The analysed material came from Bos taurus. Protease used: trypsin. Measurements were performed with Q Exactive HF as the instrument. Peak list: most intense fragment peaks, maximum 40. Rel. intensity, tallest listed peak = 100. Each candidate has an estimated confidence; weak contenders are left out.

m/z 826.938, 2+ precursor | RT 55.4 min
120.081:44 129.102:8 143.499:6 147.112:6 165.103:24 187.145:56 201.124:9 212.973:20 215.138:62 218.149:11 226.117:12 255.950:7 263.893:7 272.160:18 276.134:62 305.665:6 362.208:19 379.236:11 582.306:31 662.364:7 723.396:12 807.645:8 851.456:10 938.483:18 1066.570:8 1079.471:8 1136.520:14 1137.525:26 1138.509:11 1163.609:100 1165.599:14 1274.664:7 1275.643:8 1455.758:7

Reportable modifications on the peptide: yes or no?
No, there is none to report.

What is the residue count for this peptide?
Number of residues: 15.

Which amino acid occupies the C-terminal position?
Lysine (K).

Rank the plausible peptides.
TLFQPQSGAYQTLAK (confident, 99%)

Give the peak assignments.
147.112 y1+, 218.149 y2+, 723.396 y6+, 851.456 y8+, 938.483 y9+, 1066.570 y10+, 1163.609 y11+, 582.306 y11++, 215.138 b2+, 362.208 b3+, 129.102 y1-H2O+, 201.124 y2-NH3+, 187.145 a2+, 226.117 int(QP), 276.134 int(FQ), 120.081 F immonium